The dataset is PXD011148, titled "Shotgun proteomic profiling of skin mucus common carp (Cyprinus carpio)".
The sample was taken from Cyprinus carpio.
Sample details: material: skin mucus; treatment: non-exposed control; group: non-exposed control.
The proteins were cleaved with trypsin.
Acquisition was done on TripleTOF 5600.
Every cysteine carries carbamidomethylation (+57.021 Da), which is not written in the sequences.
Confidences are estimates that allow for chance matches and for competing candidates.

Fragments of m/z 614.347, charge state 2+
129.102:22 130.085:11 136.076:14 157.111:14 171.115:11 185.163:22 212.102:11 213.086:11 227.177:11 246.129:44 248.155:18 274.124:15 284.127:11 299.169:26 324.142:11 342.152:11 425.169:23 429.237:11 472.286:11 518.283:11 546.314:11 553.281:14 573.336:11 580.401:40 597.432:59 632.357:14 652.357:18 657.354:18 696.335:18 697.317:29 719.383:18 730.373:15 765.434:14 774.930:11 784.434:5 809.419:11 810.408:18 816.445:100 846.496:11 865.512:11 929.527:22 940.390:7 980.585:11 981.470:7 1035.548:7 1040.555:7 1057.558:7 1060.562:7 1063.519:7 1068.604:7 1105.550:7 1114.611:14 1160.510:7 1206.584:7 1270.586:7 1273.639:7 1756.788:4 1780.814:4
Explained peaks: 632.357 -> y5 | 719.383 -> y6 +S | 816.445 -> y7 +P | 929.527 -> y8 +L | 1114.611 -> y10 +GQ | 171.115 -> b2 +LG | 299.169 -> b3 +Q | 157.111 -> y1-H2O | 1040.555 -> y9-NH3
Top hit: LGQLPSWLGTR (prob. 99%)
Monoisotopic mass: 1226.6772 Da; Intensity explained: 25%; Cleavages seen: 6 of 10; Protein match: ATP synthase subunit f, mitochondrial (atp5mf, A0A8C1WH49); Position in protein: 18-28; Taxon: Cyprinus carpio; Stretches of unproven order: W7-R11